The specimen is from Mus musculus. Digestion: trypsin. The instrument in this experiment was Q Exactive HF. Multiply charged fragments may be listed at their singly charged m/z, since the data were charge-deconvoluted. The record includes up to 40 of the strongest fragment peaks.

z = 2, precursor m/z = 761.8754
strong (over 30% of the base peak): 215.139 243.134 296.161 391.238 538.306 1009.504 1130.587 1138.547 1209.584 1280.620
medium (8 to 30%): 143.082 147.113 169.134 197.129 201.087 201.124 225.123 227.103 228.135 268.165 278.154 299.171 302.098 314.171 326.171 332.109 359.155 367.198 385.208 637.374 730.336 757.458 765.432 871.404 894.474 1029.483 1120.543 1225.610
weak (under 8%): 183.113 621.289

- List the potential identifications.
  ELAAEDEQVFLMK
Assignment confidence: very high

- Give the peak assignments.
  int AA: 143.08
y1: 147.11
int AE: 201.09
a2: 215.14
b2-H2O: 225.12
int QV: 228.14
b2: 243.13
y2: 278.15
b3-H2O: 296.16
b3: 314.17
b4-H2O: 367.20
b4: 385.21
y3: 391.24
y4: 538.31
y5: 637.37
y6: 765.43
y7: 894.47
y8: 1009.50
y9-H2O: 1120.54
y9: 1138.55
y10: 1209.58
y11: 1280.62

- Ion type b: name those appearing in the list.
  b2, b3 and b4.